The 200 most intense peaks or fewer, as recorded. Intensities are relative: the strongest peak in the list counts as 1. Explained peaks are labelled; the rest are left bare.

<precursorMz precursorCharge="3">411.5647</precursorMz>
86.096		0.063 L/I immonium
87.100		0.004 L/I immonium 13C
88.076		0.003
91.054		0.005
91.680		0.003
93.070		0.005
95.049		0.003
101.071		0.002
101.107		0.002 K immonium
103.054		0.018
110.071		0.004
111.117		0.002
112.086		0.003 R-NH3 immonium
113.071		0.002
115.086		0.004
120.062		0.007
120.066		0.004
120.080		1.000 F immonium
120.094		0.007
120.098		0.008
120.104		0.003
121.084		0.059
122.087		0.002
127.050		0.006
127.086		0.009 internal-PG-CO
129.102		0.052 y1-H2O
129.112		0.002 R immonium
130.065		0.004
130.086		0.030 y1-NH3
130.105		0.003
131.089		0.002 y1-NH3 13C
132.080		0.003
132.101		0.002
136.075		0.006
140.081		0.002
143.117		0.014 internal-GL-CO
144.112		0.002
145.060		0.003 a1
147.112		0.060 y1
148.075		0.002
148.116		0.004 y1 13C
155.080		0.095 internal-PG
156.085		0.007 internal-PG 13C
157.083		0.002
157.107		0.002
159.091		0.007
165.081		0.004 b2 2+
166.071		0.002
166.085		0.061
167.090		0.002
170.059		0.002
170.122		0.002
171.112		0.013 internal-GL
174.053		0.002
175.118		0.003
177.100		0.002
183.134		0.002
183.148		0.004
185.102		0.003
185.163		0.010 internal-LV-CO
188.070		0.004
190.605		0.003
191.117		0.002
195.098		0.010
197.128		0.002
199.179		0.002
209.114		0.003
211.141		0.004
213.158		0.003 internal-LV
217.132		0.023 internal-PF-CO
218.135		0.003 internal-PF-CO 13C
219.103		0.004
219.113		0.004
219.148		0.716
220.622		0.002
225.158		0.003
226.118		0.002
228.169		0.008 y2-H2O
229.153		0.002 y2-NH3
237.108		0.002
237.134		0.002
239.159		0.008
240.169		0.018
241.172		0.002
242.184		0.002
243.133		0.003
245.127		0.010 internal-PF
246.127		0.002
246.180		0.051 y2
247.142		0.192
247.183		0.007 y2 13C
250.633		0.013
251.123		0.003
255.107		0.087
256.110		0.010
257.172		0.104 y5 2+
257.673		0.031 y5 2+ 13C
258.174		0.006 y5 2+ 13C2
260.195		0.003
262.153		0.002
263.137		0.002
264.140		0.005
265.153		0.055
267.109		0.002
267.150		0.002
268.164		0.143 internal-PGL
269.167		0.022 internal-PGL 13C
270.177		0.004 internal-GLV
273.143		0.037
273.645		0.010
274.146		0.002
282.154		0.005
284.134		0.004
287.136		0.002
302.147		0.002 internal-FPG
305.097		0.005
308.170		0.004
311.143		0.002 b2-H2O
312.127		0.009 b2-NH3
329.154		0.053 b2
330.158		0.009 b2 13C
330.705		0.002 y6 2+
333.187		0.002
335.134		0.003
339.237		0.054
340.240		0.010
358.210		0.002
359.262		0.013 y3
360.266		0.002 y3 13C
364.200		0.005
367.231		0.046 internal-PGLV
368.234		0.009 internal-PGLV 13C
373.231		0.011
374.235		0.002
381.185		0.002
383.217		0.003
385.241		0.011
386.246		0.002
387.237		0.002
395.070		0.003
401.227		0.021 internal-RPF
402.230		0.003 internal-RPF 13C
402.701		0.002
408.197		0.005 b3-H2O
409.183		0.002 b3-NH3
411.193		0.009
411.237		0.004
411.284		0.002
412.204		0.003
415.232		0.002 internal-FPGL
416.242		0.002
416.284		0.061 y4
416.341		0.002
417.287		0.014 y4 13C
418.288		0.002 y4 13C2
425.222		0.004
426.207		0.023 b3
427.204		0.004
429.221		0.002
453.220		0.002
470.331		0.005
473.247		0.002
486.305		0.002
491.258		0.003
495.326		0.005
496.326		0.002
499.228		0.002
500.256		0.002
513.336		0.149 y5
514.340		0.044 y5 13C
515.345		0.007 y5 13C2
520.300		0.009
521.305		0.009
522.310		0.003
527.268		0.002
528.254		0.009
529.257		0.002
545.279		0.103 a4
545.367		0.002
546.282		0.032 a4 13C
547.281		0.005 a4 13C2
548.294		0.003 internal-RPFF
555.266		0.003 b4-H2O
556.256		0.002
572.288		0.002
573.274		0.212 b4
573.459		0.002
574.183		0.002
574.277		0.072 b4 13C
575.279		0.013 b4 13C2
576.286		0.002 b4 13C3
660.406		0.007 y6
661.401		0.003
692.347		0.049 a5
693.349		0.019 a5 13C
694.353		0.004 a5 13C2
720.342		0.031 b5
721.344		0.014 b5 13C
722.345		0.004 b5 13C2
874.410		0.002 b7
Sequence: (cam)-DRPFFPGLVK
Reliability: 0.65
Next best: D(cam)RPFFPGLVK [0.05]
The doubt is over which residue is modified.

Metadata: Sample details: genotype: wild type; material: liver. The digest was prepared with trypsin. The technique used to fragment the peptides was HCD.